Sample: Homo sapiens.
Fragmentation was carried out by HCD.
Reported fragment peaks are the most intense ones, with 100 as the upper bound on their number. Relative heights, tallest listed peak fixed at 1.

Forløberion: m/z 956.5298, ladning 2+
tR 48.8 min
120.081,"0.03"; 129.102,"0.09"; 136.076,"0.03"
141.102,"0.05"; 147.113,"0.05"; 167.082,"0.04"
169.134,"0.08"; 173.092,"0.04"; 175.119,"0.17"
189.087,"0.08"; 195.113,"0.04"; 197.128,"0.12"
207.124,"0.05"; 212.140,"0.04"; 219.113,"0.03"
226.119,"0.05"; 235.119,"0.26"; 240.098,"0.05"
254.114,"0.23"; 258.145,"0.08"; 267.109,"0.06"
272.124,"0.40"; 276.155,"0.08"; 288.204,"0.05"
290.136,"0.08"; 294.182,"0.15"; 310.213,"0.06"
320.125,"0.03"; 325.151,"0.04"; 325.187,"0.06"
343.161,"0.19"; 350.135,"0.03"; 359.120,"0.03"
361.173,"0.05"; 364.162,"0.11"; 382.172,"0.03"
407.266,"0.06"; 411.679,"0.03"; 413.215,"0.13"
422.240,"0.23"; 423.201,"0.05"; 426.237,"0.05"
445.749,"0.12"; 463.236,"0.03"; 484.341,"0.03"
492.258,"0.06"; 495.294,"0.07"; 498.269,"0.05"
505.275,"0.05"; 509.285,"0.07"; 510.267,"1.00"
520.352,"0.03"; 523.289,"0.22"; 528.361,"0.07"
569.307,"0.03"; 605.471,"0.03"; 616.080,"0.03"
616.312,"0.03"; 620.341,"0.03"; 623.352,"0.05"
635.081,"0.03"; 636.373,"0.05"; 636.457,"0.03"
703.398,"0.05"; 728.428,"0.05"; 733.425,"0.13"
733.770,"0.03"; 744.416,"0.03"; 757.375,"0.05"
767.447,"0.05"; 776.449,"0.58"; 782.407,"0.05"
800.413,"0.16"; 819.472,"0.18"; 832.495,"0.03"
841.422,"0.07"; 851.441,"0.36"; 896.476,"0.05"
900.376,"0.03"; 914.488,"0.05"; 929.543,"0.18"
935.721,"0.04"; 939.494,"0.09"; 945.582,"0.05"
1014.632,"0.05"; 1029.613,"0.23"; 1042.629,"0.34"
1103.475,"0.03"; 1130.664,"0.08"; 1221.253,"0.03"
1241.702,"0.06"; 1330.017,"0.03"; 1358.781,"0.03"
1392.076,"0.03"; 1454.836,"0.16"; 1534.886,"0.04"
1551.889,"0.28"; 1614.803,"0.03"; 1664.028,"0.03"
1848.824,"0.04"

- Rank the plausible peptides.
  STTAPPVQTPLPVIPHQ[+0.9840]K
Conf.: 99%
Runners-up: none close

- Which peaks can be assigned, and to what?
  y4 = 510.267 | y14++ = 776.449 | b3-H2O = 272.124 | y14 = 1551.889 | internal PPVQ = 422.240 | y9 = 1029.613 | internal PPVQT = 523.289 | b4-H2O = 343.161 | y7 = 819.472 | y13 = 1454.836 | internal PPV = 294.182 | y3 = 413.215 | internal PHQ[+0.9840] = 364.162 | y1-H2O = 129.102 | y10 = 1130.664 | b2 = 189.087 | y2-H2O = 258.145 | b3 = 290.136 | y2 = 276.155 | y11-NH3 = 1241.702 | internal PVQ = 325.187 | internal PLPV = 407.266 | y4-H2O = 492.258 | internal LPV = 310.213 | internal PVQTPL = 636.373 | y14-H2O++ = 767.447 | y5 = 623.352 | y1 = 147.113 | b4 = 361.173 | b8 = 782.407 | internal PVQT = 426.237 | internal PLPVI = 520.352 | internal PPVQTP = 620.341